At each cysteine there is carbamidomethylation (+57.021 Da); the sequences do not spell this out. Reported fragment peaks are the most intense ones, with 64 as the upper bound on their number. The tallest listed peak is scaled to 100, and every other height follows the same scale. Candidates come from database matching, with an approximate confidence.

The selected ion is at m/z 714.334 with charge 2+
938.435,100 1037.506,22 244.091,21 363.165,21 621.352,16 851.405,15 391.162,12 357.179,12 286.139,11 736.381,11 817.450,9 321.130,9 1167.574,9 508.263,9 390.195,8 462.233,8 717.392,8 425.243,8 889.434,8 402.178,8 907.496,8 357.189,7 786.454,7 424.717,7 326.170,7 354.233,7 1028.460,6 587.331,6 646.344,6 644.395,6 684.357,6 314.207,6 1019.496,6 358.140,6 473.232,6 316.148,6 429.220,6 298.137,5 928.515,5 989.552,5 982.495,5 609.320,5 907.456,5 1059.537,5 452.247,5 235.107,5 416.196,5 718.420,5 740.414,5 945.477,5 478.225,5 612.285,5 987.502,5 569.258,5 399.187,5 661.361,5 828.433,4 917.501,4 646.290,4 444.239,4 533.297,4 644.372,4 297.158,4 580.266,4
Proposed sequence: AGDFVSDDIWFR
P(correct): 99%
Theoretical neutral mass: 1426.6517 Da
Backbone bonds with an ion: 7 of 11
Observed mass: 1426.653 Da
Fragment ions:
- b3, 244.091
- a4, 363.165
- b4, 391.162
- y3, 508.263
- y4, 621.352
- y5, 736.381
- y6, 851.405
- y7, 938.435
- y8-H2O, 1019.496
- y8, 1037.506

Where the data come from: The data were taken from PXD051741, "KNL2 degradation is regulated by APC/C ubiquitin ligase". Organism(s): Arabidopsis thaliana. The study asks how the kinetochore protein KNL2 is degraded in Arabidopsis and tests the role of the APC/C ubiquitin ligase. Tagged KNL2 was affinity-purified from Arabidopsis suspension cells, and the co-purified proteins were identified by gel-based LC-MS/MS to find interaction partners, including ubiquitin-pathway proteins. Conditions of this sample: extract: IgG bead affinity purification, in-gel tryptic digest. The proteins underwent trypsin digestion. Which instrument? maXis.